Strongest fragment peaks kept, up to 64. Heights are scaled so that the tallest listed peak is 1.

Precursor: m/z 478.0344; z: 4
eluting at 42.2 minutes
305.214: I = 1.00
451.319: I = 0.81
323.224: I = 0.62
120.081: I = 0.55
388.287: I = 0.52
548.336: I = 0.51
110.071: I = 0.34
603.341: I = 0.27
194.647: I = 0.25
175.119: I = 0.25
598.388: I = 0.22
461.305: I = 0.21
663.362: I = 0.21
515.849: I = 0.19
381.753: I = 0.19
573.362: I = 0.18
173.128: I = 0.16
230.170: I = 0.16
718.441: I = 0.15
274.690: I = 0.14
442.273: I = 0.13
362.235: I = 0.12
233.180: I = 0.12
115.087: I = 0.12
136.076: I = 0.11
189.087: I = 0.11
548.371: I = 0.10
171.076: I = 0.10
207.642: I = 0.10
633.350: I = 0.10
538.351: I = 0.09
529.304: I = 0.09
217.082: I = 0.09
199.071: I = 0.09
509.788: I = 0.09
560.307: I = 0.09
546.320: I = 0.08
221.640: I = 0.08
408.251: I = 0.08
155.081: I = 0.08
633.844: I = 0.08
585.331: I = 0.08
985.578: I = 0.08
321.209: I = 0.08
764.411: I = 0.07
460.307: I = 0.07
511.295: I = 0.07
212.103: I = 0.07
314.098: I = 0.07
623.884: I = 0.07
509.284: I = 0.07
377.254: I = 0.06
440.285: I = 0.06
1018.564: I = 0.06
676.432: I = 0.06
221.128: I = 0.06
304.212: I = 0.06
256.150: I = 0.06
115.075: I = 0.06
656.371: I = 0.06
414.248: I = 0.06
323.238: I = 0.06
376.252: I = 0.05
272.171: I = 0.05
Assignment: DK(tmtpro)DTDK(tmtpro)FK(tmtpro)
ID confidence: 0.99
Formula: C67[13C]21H144N14[15N]6O25 | Monoisotopic mass: 1908.1138 Da | Mass error: -2.8 ppm | Intensity explained: 37% | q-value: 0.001 | Measured neutral mass: 1908.108 Da | Order not shown by the fragments: D1-K2
Fragment annotation:
ion	m/z
y1 +K(tmtpro)	451.319
y2 +F	598.388
y3^2 +K(tmtpro)	515.849
y4^2 +D	573.362
y5^2 +T	623.884
b2 +DK(tmtpro)	548.336
b3 +D	663.362
b4 +T	764.411
b6^2 +DK(tmtpro)	656.371
Imm-F	120.081
tag ion	305.214

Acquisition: Organism of origin: Homo sapiens. Cleaved with trypsin. For these measurements the instrument was Orbitrap Exploris 480 and fragmentation was done by HCD.